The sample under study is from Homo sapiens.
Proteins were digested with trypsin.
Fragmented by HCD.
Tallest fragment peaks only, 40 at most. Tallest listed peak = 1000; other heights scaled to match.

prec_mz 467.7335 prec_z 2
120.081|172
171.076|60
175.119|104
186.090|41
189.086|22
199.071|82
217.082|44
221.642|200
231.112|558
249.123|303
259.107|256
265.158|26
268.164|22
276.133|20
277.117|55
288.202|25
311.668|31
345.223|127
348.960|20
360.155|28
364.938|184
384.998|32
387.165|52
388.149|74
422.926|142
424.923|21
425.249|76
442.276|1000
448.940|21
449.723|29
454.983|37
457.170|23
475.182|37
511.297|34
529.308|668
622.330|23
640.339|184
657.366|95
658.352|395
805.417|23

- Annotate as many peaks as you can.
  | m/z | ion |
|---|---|
| 175.119 | y1 +R |
| 288.202 | y2 +L |
| 345.223 | y3 +G |
| 442.276 | y4 +P |
| 221.642 | y4^2 |
| 529.308 | y5 +S |
| 265.158 | y5^2 |
| 658.352 | y6 +Q[Deamidated] |
| 805.417 | y7 +F |
| 277.117 | b2 +EF |
| 425.249 | y4-NH3 |
| 511.297 | y5-H2O |
| 640.339 | y6-H2O |
| 259.107 | b2-H2O |
| 388.149 | b3-H2O |
| 475.182 | b4-H2O |
| 249.123 | a2 |
| 189.086 | int. Q[Deamidated]S-CO |
| 199.071 | int. Q[Deamidated]S-H2O |
| 217.082 | int. Q[Deamidated]S |
| 268.164 | int. PGL |
| 120.081 | imm. F |

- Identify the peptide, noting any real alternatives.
  1. EFQ[Deamidated]SPGLR 99%

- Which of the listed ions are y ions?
  y1, y2, y3, y4, y5, y6 and y7.

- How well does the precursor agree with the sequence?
  The mass error is -3.4 ppm, as the calculated m/z is 467.7351.